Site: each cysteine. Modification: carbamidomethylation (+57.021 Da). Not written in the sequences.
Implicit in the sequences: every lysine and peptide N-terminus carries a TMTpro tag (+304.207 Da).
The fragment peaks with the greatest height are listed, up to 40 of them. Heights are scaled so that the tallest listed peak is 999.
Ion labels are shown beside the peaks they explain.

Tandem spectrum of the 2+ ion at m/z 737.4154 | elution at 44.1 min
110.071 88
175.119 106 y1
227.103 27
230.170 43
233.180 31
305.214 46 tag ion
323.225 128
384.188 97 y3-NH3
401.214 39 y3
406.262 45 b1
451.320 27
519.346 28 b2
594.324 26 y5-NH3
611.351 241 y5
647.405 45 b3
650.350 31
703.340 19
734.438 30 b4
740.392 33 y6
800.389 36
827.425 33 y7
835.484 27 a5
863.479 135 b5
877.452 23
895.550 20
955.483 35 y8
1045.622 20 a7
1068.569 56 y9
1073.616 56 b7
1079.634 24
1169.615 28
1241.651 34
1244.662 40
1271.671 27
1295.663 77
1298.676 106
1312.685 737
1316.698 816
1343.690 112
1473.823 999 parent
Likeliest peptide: TLQSEPLPER (0.99)
Modified residues: only the fixed ones
Formula: C58[13C]7H109N15[15N]2O21
Precursor mass error: +0.2 ppm
Backbone bonds with an ion: 7 of 9
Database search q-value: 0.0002
Protein match: Double-stranded RNA-binding protein Staufen homolog 1 (Stau1, Q66HP4)
Residues: 136-145
Taxon: Rattus norvegicus
Residues whose order the peaks leave open: P6-L7, P8-E9

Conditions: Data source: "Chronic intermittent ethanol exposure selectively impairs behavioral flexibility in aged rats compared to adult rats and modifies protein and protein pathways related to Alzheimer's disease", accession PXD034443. Sample organism: Rattus norvegicus. Recorded for this sample: material: hippocampus; time: aged (70 weeks old at start); tmt mix: ethanol gavage and water gavage rats; fraction: 16. Digestion protease: trypsin. Note that the instrument was Q Exactive HF.